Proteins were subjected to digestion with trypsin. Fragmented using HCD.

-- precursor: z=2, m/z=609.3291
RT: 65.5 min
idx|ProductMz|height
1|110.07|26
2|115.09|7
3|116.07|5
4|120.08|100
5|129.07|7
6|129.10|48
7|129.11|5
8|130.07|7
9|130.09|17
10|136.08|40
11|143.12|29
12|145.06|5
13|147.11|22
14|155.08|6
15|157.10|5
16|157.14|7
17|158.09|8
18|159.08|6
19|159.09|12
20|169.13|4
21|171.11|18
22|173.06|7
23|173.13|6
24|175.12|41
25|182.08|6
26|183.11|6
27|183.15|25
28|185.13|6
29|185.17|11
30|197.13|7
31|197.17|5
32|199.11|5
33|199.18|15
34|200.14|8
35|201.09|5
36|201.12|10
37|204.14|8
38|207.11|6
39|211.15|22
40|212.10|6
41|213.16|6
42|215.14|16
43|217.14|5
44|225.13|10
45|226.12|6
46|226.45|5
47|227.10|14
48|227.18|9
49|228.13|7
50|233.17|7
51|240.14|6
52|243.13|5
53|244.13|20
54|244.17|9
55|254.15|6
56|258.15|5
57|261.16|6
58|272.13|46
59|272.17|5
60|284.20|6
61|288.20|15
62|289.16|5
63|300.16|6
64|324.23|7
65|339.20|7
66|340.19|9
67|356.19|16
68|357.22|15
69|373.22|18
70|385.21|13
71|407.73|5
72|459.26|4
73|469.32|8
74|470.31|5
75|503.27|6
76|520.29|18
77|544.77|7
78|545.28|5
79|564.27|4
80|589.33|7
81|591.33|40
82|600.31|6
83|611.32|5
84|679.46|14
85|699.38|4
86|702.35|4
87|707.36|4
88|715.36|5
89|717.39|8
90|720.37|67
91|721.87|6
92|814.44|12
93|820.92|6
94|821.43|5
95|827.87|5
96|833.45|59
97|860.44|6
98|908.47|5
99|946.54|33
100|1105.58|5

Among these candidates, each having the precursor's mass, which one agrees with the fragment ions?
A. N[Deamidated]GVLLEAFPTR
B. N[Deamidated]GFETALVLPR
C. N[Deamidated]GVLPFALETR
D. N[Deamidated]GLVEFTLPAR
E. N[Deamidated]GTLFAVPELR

A fits best. Matching the b and y ions to the spectrum gives 10 for A, 2 for B, 7 for C, 4 for D and 3 for E.

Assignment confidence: 0.98
Assignments: 175.12 y(1) | 373.22 y(3) | 520.29 y(4) | 591.33 y(5) | 720.37 y(6) | 833.45 y(7) | 946.54 y(8) | 173.06 b(2) | 272.13 b(3) | 385.21 b(4) | 158.09 y(1)-NH3 | 356.19 y(3)-NH3 | 503.27 y(4)-NH3 | 145.06 a(2) | 244.13 a(3) | 357.22 a(4) | 120.08 F immonium | 129.11 R immonium